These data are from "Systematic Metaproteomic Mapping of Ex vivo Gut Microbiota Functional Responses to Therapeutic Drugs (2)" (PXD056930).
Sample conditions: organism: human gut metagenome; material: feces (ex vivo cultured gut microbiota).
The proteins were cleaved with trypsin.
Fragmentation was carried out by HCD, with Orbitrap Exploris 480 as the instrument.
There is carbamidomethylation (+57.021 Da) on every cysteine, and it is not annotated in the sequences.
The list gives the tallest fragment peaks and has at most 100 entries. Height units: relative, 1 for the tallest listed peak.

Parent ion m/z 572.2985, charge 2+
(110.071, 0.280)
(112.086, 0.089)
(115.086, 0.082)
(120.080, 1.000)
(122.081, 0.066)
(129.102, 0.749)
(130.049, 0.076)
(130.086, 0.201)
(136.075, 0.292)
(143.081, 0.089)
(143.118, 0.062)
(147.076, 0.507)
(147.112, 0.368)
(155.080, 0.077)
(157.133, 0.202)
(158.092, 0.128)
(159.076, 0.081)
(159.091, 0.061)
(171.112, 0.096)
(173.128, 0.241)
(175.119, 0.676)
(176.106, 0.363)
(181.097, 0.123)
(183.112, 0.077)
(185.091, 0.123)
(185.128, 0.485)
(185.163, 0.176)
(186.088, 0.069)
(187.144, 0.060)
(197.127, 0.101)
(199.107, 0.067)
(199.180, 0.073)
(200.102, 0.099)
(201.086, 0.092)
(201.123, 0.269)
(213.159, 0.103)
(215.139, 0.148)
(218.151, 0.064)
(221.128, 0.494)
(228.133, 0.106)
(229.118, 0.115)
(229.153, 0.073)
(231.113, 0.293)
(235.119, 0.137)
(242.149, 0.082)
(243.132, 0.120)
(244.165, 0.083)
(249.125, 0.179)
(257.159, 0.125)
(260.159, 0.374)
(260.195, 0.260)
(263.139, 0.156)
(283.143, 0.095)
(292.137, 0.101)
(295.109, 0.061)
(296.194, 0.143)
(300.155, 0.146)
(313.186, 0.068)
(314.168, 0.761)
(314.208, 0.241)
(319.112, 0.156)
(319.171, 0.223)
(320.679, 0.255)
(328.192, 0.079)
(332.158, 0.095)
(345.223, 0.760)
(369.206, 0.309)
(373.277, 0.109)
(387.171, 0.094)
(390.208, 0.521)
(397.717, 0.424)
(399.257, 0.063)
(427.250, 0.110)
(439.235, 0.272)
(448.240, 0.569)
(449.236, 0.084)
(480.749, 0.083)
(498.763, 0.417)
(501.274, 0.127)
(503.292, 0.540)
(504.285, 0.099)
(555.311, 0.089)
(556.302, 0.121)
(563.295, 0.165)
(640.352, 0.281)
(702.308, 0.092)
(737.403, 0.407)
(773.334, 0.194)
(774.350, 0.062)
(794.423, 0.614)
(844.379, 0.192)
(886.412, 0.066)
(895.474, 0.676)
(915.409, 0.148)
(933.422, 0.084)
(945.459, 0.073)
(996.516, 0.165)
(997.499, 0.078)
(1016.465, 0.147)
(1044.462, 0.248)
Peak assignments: 175.119 [y1], 319.171 [y3], 390.208 [y4], 503.292 [y5], 640.352 [y6], 320.679 [y6++], 737.403 [y7], 369.206 [y7++], 794.423 [y8], 397.717 [y8++], 895.474 [y9], 448.240 [y9++], 996.516 [y10], 498.763 [y10++], 249.125 [b2], 158.092 [y1-NH3], 439.235 [y9-H2O++], 231.113 [b2-H2O], 332.158 [b3-H2O], 221.128 [a2], 563.295 [precursor-H2O++], 155.080 [int. GP], 157.133 [int. LA-CO], 159.076 [int. TG], 185.128 [int. LA], 235.119 [int. PH], 242.149 [int. LAG], 110.071 [immonium H], 112.086 [immonium R-NH3], 120.080 [immonium F]
Leading candidate: FTTGPHLAGSR
Match confidence: 99%
Mods: none; Share of listed intensity explained: 47%; Neutral mass: 1142.582 Da; Stretches of unproven order: G9-S10